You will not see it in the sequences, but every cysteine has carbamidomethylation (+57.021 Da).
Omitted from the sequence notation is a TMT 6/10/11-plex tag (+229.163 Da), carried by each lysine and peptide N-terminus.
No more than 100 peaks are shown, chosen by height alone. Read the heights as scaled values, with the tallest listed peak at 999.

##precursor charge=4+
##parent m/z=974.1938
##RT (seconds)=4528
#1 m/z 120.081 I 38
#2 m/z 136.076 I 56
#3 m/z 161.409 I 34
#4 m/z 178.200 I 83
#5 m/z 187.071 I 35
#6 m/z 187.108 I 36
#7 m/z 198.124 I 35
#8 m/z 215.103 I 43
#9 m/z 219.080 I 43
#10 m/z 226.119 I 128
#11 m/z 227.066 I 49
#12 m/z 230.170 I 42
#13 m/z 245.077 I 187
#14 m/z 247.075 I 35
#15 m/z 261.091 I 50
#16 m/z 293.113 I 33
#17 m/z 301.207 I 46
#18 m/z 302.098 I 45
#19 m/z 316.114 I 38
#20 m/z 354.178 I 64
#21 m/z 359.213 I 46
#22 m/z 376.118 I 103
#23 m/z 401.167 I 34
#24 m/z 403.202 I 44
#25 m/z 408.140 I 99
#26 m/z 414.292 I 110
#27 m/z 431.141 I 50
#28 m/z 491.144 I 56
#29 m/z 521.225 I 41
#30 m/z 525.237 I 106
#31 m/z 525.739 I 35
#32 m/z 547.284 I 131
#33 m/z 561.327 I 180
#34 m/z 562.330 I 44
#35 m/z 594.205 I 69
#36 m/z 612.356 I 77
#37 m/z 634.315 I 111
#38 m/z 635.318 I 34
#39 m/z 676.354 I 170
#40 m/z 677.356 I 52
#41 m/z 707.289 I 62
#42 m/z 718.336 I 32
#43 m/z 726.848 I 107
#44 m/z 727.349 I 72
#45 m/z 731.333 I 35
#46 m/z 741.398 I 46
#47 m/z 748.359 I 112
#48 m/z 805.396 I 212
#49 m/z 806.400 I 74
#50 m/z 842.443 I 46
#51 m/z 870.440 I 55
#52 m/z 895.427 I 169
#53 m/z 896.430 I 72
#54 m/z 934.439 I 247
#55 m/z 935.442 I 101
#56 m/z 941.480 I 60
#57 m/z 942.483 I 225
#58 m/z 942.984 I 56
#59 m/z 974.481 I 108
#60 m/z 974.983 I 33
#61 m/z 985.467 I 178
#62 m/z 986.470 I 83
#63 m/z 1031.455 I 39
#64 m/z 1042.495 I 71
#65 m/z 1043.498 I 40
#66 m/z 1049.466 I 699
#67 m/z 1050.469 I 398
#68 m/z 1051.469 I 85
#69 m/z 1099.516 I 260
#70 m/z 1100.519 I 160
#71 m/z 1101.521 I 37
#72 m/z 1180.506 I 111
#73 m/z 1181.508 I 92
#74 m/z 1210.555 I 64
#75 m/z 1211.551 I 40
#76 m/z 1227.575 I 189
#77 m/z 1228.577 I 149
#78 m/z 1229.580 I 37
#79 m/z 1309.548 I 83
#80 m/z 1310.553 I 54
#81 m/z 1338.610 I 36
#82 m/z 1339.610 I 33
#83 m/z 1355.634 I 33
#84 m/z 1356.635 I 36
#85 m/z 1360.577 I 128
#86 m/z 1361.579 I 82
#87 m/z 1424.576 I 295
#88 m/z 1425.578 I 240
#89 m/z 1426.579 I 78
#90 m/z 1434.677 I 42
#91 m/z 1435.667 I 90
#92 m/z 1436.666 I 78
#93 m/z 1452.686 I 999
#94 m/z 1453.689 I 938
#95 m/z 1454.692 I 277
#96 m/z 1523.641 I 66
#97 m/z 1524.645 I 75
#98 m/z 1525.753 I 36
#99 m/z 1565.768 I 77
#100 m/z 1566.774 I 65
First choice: ALM[Oxidation]DEEDMEDVVDADEYLIPQQGFFNSPSTSR (99%)
Modifications: oxidation on M3; Molecular formula: C164[13C]4H254N39[15N]O62S2; Monoisotopic mass: 3892.7498 Da; Precursor error: -1.0 ppm; Share of listed intensity explained: 91%; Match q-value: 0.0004; Protein: Epidermal growth factor receptor (Egfr, Q01279); Protein's organism: Mus musculus; Order not shown by the fragments: V12-L18, P28-R32
Fragment annotation:
120.08  immonium F
136.08  immonium Y
187.07  int(DA)
187.11  int(DV-CO)
198.12  int(PQ-CO)
215.10  int(DV)
219.08  int(DM-CO)
226.12  int(PQ)
227.07  int(DE-H2O)
230.17  whole tag
245.08  int(DE)
247.08  int(DM)
261.09  int(ME)
293.11  int(EY)
301.21  b1
302.10  int(DAD)
316.11  int(ADE)
354.18  int(PQQ)
376.12  int(EDM)
401.17  int(VDAD)
408.14  int(DEY)
414.29  b2
431.14  int(DADE)
491.14  int(DMED)
521.23  int(DEYL)
547.28  y5
561.33  b3
562.33  b3 13C
612.36  b4-CH4SO
634.32  y6
635.32  y6 13C
676.35  b4
677.36  b4 13C
718.34  y13-NH3++
726.85  y13++
727.35  y13++ 13C
731.33  y7-NH3
741.40  b5-CH4SO
748.36  y7
805.40  b5
806.40  b5 13C
870.44  b6-CH4SO
895.43  y8
896.43  y8 13C
934.44  b6
935.44  b6 13C
985.47  b7-CH4SO
986.47  b7-CH4SO 13C
1031.46  b7-H2O
1042.50  y9
1043.50  y9 13C
1049.47  b7
1050.47  b7 13C
1051.47  b7 13C2
1099.52  y10
1100.52  y10 13C
1101.52  y10 13C2
1180.51  b8
1181.51  b8 13C
1210.56  y11-NH3
1211.55  y11-NH3 13C
1227.58  y11
1228.58  y11 13C
1229.58  y11 13C2
1309.55  b9
1310.55  b9 13C
1338.61  y12-NH3
1339.61  y12-NH3 13C
1355.63  y12
1356.64  y12 13C
1360.58  b10-CH4SO
1361.58  b10-CH4SO 13C
1424.58  b10
1425.58  b10 13C
1426.58  b10 13C2
1434.68  y13-H2O
1435.67  y13-NH3
1436.67  y13-NH3 13C
1452.69  y13
1453.69  y13 13C
1454.69  y13 13C2
1523.64  b11
1524.65  b11 13C
1565.77  y14
1566.77  y14 13C

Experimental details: The material is from Mus musculus. Sample conditions: run type: fraction series; material: liver; genotype: Hlcs floxed; time: 24 h fasted; tmt mix: eGFP-injected control and iCre-injected Hlcs liver knockout; fraction: 20. Proteolysis: trypsin. Instrument = Orbitrap Fusion Lumos; fragmentation = HCD.